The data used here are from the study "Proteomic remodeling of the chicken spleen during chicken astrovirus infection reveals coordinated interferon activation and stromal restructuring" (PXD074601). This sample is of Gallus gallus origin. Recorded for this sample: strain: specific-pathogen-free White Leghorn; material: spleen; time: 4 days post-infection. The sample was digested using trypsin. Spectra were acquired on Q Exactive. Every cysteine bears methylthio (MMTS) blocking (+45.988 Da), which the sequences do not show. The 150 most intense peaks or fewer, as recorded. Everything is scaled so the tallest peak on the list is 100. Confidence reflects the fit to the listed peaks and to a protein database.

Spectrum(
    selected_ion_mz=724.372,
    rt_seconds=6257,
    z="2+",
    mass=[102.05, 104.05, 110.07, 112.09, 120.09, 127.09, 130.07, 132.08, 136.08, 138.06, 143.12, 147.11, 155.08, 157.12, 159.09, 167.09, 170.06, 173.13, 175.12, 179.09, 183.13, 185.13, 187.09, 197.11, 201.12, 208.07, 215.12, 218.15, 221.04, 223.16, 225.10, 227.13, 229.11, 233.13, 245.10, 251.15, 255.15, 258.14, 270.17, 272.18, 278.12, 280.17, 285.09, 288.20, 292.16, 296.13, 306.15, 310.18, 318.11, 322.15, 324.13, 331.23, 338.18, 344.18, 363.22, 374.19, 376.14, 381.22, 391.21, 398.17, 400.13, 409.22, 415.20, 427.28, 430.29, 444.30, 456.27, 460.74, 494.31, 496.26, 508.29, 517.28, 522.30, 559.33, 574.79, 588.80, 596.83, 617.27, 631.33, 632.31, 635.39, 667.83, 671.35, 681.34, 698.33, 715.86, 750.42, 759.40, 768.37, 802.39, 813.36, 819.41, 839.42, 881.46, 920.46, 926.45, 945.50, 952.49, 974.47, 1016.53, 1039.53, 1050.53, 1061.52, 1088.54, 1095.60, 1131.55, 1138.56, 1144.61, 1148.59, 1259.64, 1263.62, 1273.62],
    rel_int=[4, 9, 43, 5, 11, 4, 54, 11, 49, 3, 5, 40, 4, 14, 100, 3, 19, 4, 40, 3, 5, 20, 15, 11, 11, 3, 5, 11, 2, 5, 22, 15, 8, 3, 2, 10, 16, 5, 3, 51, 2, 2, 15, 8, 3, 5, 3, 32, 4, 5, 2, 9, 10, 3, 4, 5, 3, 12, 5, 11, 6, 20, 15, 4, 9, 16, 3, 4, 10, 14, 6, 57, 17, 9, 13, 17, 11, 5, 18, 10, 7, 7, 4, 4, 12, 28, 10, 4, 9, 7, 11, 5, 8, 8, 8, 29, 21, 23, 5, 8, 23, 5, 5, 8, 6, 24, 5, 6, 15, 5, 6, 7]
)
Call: IASHLIDMAWYK
Estimated probability: 0.99
Formula: C68H102N16O17S | Bonds covered: 11 of 11 | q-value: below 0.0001 | Stretches of unproven order: none
Peak identities: 159.09 immonium W, 136.08 immonium Y, 110.07 immonium H, 147.11 y1, 310.18 y2, 926.45 y7, 715.86 p-17^2+, 952.49 b9, 1039.53 y8, 409.22 b4, 522.30 b5, 588.80 y9^2+, 496.26 y3, 698.33 y5, 813.36 y6, 632.31 y10^2+, 338.18 internal SHL, 494.31 a5, 750.42 b7, 104.05 immonium M, 881.46 b8, 635.39 b6, 667.83 y11^2+, 1263.62 y10, 391.21 b4-18, 296.13 internal ASH, 1138.56 b10, 318.11 internal DMA, 278.12 internal ASH-18